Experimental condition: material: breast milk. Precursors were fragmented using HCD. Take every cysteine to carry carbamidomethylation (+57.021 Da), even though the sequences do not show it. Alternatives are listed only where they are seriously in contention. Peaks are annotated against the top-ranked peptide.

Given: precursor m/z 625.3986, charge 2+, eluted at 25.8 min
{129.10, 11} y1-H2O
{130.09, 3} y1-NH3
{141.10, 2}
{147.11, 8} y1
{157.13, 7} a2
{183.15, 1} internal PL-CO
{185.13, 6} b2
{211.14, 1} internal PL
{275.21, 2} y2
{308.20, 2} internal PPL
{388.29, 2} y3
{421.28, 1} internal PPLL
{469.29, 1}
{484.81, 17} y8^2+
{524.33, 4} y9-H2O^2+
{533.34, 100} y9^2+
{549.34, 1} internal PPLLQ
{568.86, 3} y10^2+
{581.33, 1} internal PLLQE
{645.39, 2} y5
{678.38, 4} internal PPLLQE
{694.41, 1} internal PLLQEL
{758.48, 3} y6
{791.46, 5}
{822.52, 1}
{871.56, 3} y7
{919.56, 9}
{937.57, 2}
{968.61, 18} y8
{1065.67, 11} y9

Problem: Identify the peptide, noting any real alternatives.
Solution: IAPPLLQELKK (99%)

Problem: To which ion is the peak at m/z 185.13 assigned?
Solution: m/z 185.13 is b2: the first 2 residues (IA), charge 1+.